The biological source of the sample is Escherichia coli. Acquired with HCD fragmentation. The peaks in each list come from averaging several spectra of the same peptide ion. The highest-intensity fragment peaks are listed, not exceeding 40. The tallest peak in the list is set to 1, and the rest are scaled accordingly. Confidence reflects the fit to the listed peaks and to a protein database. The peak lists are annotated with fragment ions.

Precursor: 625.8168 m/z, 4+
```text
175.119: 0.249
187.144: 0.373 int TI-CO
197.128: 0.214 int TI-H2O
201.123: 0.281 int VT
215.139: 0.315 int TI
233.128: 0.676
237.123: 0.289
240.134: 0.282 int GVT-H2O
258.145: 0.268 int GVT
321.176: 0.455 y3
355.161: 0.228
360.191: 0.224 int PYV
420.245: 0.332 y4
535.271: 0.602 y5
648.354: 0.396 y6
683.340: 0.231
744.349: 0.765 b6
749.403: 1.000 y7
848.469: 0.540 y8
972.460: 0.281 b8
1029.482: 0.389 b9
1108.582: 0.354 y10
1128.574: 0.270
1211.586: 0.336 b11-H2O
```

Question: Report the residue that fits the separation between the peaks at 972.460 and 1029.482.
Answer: The gap comes to 57.022. The residue that fits is glycine (G), residue mass 57.021.

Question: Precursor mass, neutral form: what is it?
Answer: 2499.238 Da, the result of (m/z minus 1.00728) times 4.

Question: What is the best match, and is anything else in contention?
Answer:
1. TDREIELDGVTYPYVTIDVSSK, 0.99

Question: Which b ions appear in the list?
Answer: b6, b8 and b9.

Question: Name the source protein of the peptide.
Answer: Large ribosomal subunit protein bL31B (ykgM, P0A7N1), residues 31 to 52.